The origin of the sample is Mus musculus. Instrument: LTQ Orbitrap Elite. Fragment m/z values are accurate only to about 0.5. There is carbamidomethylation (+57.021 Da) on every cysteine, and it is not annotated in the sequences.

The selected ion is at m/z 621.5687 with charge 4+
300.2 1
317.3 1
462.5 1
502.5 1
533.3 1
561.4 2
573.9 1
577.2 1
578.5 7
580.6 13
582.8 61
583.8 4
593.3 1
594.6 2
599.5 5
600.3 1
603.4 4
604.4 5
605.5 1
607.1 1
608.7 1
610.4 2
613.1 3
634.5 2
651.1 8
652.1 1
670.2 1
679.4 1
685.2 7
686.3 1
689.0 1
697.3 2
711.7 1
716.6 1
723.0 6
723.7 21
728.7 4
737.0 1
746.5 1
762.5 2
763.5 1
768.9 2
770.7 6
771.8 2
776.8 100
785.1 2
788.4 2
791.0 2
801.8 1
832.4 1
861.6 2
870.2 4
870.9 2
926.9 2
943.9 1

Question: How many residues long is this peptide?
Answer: Its length is 24 residues.

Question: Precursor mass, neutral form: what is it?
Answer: 2482.246 Da = 4 × (m/z − 1.00728).

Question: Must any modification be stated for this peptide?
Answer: No, none.

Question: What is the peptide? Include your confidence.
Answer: GVCDTVLGLLDSHLIKGAGDAESR - 0.99

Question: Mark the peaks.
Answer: 776.8 = y22+++, 580.6 = y17+++, 651.1 = y19+++, 870.2 = y17++, 728.7 = y14++, 561.4 = y16+++, 785.1 = y15++